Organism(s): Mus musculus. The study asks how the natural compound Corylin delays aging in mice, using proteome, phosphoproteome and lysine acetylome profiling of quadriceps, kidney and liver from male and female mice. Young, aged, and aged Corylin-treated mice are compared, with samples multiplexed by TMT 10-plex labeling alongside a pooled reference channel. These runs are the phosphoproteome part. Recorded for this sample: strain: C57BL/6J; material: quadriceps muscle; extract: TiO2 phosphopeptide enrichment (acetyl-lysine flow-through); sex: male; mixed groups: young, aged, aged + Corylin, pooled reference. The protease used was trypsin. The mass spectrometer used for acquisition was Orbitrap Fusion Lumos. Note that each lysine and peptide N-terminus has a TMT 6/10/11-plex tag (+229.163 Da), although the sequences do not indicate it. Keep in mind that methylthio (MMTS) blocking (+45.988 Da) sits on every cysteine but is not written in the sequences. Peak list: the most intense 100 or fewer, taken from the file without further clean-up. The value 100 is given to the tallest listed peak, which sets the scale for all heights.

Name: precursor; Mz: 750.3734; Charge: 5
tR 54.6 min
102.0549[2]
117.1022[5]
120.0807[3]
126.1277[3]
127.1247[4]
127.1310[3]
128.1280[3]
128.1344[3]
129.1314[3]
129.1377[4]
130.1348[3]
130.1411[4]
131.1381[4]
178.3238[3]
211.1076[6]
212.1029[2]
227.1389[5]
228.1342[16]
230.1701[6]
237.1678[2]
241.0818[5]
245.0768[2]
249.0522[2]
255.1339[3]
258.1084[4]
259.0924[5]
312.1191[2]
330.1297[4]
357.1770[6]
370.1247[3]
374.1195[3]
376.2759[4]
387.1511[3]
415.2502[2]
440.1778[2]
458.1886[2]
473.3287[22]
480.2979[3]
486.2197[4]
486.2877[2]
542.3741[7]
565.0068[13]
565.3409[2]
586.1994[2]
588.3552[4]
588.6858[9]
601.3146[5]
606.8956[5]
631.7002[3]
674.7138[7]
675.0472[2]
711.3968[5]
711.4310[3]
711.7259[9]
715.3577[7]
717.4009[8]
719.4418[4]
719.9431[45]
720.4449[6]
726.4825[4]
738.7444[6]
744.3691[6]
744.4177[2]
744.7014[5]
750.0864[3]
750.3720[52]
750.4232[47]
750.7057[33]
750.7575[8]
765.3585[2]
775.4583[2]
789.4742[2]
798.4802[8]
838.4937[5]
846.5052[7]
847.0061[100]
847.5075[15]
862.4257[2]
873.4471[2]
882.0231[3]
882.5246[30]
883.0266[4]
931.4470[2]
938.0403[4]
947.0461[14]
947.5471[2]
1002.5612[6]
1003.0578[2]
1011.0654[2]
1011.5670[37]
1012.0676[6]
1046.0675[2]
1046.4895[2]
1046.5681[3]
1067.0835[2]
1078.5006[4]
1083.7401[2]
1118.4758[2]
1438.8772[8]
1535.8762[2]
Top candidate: NAADNFSEPSESSGAITARDEIDAPNASLDPK
Conf.: fairly high, 90%
Molecular formula: C152[13C]8H253N41[15N]2O60 | Monoisotopic mass: 3746.8277 Da | Intensity explained: 20% | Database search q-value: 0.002 | Protein: Titin (Ttn, A2ASS6) | Protein positions: 26470-26501 | Protein's organism: Mus musculus | Neutral mass: 3746.831 Da | Residues whose order the peaks leave open: N1-A2, S7-E8, P9-L29
Fragment ions: {"750.3720": "prec^5", "473.3287": "y2+", "715.3577": "b5+", "230.1701": "tag ion", "601.3146": "b4+", "129.1377": "reporter ion", "588.3552": "y3+", "1078.5006": "b8+", "130.1411": "reporter ion", "127.1247": "reporter ion", "376.2759": "y1+", "131.1381": "reporter ion", "120.0807": "imm(F)", "127.1310": "reporter ion", "128.1344": "reporter ion", "129.1314": "reporter ion", "126.1277": "reporter ion", "130.1348": "reporter ion", "128.1280": "reporter ion", "486.2877": "b3+", "237.1678": "y2++", "102.0549": "imm(E)", "415.2502": "b2+", "862.4257": "b6+", "931.4470": "b7-H2O+"}